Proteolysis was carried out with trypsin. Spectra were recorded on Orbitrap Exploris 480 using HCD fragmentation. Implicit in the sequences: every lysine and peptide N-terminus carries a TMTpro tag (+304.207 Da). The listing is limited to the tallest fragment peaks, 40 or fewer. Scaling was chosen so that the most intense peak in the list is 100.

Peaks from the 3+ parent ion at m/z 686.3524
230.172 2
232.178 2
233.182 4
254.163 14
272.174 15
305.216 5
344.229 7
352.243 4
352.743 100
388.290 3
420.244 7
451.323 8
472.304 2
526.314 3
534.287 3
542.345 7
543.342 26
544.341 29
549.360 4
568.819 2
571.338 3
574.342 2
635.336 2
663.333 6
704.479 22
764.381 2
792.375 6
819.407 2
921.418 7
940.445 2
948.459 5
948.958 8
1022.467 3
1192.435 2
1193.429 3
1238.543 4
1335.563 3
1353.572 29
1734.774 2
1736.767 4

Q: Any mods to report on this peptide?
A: No modifications to list.

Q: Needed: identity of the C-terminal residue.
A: Lysine, symbol K.

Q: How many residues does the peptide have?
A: Residue count: 12.

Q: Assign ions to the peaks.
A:
- y1, 451.32
- y3, 704.48
- y3++, 352.74
- y7++, 568.82
- y11++, 819.41
- b1, 420.24
- b2, 534.29
- b3, 663.33
- b4, 792.38
- b5, 921.42
- b6, 1022.47
- b8, 1238.54
- b9, 1353.57
- y3-NH3++, 344.23
- b9-H2O, 1335.56
- a3, 635.34
- a4, 764.38
- PR internal, 254.16
- tag ion, 305.22

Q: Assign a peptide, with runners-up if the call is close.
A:
* DNEEETTDDPRK, 99%